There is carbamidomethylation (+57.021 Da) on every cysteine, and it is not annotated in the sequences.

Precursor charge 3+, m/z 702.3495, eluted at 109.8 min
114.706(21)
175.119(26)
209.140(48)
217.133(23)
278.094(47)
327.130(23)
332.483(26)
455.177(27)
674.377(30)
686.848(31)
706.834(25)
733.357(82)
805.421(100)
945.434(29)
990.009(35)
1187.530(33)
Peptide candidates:
1) KTM[Oxidation]EINPDNQIMEELRK - 90%
Modified residues: oxidation on M3
Elemental formula: C87H149N25O31S2
Precursor error: -1.2 ppm
Intensity explained: 54%
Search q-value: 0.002
Observed mass: 2104.027 Da
Order taken from the database: K1-N6, P7-D8, N9-Q10, E13-K17
Assignments:
114.706(21) unassigned
175.119(26) unassigned
209.140(48) unassigned
217.133(23) unassigned
278.094(47) unassigned
327.130(23) NPD internal
332.483(26) unassigned
455.177(27) unassigned
674.377(30) y5
686.848(31) y11²⁺
706.834(25) unassigned
733.357(82) b6
805.421(100) y6
945.434(29) b8
990.009(35) unassigned
1187.530(33) b10

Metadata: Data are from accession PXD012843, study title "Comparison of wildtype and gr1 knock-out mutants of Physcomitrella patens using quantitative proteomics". Sample: Physcomitrium patens. Recorded for this sample: material: protonema; treatment: high light; time: 1 h; mixed genotypes: wild type background (plastid roGFP2 sensor line) and gr1 knockout. Digestion: trypsin. Acquired on Q Exactive with HCD.